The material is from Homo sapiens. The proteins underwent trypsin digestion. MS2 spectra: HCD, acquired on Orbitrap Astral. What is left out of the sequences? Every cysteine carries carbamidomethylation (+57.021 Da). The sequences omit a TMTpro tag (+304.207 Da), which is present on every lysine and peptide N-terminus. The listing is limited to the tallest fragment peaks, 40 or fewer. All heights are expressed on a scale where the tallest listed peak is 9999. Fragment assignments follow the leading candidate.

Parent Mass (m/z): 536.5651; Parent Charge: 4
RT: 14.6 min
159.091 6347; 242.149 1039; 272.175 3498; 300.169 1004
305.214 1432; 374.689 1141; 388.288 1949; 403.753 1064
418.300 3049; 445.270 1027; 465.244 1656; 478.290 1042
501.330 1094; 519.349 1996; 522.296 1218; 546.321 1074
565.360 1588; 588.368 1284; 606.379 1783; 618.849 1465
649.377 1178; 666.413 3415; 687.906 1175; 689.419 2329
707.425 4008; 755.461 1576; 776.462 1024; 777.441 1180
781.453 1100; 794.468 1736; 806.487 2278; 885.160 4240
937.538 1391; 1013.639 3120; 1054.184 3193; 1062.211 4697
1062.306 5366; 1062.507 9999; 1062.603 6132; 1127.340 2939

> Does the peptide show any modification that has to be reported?
No.

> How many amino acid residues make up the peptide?
Length: 13 residues.

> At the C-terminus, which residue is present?
Residue: lysine (K).

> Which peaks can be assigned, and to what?
565.360 [y2 +NK] | 666.413 [y3 +T] | 794.468 [y4 +Q] | 418.300 [b1 +L] | 519.349 [b2 +T] | 606.379 [b3 +S] | 707.425 [b4 +T] | 806.487 [b5 +V] | 937.538 [b6 +M] | 649.377 [y3-NH3] | 776.462 [y4-H2O] | 777.441 [y4-NH3] | 445.270 [y5-H2O^2+] | 501.330 [b2-H2O] | 588.368 [b3-H2O] | 689.419 [b4-H2O] | 159.091 [Imm-W] | 305.214 [cleaved tag]

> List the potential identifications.
LTSTVMLWLQTNK, probability 99%

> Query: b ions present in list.
b1, b2, b3, b4, b5 and b6.

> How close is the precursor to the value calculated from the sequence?
The error is -2.6 ppm, given a calculated m/z of 536.5665.

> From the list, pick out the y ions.
y2, y3 and y4.